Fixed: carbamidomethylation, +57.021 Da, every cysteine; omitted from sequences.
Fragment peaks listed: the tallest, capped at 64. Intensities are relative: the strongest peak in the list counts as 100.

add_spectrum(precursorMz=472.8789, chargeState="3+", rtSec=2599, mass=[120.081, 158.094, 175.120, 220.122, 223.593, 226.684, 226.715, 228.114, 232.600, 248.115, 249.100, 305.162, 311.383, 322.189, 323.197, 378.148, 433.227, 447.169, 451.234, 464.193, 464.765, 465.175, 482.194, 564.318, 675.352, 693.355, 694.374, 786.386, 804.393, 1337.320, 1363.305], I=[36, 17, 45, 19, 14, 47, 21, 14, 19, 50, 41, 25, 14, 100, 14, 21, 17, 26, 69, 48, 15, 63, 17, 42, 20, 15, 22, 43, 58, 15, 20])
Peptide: (-17.03)-QHESMQELEFR - 0.99
Monoisotopic mass: 1415.6140 Da
Backbone bonds with an ion: 8 of 10
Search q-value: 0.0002
Observed mass: 1415.615 Da
Residues the ladder does not order: Q1-H2, M5-Q6
Peaks accounted for: immonium F 120.081, y1-NH3 158.094, y1 175.120, b2 249.100, y2-NH3 305.162, y2 322.189, b3 378.148, y3-H2O 433.227, b4-H2O 447.169, y3 451.234, b4 465.175, y4 564.318, y5-H2O 675.352, y5 693.355, y6-NH3 804.393

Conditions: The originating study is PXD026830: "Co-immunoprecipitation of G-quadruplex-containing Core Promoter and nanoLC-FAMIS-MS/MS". The sample material stems from Homo sapiens. Sample conditions: strain: HEK293T; material: nuclear extract; extract: pull-down with biotinylated G4-containing core promoter DNA; treatment: vehicle (DMSO). Peptides were produced with trypsin as the protease. MS/MS on Orbitrap Exploris 480, fragmentation by HCD.